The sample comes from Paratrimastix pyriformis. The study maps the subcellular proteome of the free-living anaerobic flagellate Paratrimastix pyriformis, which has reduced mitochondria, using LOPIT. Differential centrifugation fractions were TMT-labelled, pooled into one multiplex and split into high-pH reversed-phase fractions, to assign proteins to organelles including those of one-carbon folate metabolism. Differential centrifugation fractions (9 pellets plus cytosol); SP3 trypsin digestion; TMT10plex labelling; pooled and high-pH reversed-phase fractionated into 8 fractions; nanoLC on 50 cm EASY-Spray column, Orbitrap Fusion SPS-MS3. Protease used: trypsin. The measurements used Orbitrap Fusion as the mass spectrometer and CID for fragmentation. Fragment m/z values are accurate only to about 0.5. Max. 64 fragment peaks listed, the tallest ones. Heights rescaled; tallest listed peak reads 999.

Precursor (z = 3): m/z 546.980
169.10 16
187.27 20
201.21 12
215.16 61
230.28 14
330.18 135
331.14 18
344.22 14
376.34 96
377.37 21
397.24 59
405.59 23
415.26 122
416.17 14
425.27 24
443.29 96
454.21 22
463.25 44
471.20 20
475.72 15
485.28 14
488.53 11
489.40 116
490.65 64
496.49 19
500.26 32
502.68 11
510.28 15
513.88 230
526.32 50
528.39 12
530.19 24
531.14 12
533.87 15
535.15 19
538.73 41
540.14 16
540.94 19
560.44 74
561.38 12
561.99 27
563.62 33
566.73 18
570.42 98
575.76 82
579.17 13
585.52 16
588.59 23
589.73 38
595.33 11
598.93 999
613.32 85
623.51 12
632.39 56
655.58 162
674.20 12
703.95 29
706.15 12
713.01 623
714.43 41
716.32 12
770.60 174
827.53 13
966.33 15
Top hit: VDDIGLTDHIALK[+229.1629]
Conf.: 99%
Modified residues: a TMT 6/10/11-plex tag on K13 | Calculated mass: 1637.9191 Da | Neutral mass: 1637.918 Da | Order taken from the database: D8-I10
Assigned peaks:
187.27 → a2
215.16 → b2
330.18 → b3
376.34 → y1
377.37 → y1 iso1
415.26 → b8^2 or a4
425.27 → b4-H2O
443.29 → b4
463.25 → y6^2
489.40 → y2
500.26 → b5
513.88 → y7^2
560.44 → y3
561.38 → y3 iso1
570.42 → y8^2
575.76 → b11^2
598.93 → y9^2
613.32 → b6
632.39 → b12^2
655.58 → y10^2
703.95 → y11-H2O^2
713.01 → y11^2
714.43 → b7
770.60 → y12^2